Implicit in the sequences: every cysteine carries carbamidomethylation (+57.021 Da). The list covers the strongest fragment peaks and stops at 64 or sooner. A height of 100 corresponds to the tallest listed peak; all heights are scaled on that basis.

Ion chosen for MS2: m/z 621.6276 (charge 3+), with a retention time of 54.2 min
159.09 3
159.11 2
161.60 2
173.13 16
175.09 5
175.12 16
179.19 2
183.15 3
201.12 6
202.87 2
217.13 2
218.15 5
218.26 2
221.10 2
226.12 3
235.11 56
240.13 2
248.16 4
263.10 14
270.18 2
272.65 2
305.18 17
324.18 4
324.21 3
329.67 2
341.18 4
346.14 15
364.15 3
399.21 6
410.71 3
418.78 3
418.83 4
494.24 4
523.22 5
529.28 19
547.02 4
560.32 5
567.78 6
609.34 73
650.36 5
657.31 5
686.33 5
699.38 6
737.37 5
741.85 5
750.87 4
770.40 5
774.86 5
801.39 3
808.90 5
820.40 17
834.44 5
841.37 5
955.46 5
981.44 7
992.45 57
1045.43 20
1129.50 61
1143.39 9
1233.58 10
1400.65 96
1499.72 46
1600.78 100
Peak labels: y1 = 175.12; y4 = 560.32; y6 = 820.40; y8 = 992.45; y9 = 1129.50; y11^2 = 657.31; y12 = 1400.65; y13 = 1499.72; y14 = 1600.78; b2 = 263.10; b3 = 364.15; y13-NH3^2 = 741.85; b3-H2O = 346.14; a2 = 235.11; int. TV-CO = 173.13; int. TV = 201.12
Sequences that fit:
- DFTVSALHGDMEQKER - high
Mass error: -1.0 ppm | Bonds covered: 9 of 15 | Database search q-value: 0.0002 | Residues the ladder does not order: D1-F2, A6-L7, G9-D10, M11-E12, Q13-E15

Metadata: Organism: Carassius carassius. The enzyme used for digestion was trypsin. MS used: Q Exactive.